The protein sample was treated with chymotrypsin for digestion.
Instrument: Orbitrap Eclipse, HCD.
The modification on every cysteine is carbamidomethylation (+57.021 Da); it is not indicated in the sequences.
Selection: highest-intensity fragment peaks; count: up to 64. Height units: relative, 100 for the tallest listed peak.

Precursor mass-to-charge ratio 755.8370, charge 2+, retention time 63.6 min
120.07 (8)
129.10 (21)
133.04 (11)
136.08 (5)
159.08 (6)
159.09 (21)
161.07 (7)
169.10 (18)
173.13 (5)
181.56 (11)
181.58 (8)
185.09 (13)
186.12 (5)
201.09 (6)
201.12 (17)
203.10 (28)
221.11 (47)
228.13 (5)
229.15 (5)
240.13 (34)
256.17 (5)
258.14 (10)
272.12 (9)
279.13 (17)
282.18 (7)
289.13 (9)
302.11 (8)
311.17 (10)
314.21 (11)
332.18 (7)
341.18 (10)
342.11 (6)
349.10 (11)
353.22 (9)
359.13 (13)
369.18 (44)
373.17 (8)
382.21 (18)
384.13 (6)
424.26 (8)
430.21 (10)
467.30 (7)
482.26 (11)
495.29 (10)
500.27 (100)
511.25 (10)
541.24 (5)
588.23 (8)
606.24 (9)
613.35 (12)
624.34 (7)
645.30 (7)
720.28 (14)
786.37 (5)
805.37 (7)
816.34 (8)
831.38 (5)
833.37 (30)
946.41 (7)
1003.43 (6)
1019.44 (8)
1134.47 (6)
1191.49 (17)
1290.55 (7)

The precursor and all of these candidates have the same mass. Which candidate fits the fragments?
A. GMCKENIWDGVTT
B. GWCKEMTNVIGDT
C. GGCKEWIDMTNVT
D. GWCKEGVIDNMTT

Option: A; peptide: GMCKENIWDGVTT.

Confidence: 99%
Fragment ions: 120.07 (y1) | 221.11 (y2) | 349.10 (b3) | 606.24 (b5) | 720.28 (b6) | 833.37 (b7) | 1019.44 (b8) | 1134.47 (b9) | 1191.49 (b10) | 1290.55 (b11) | 203.10 (y2-H2O) | 588.23 (b5-H2O) | 816.34 (b7-NH3) | 161.07 (a2) | 805.37 (a7) | 240.13 (GVT-H2O internal) | 258.14 (GVT internal) | 272.12 (DGV internal) | 359.13 (WDG internal) | 373.17 (DGVT internal) | 133.04 (immonium C(cam)) | 159.09 (immonium W)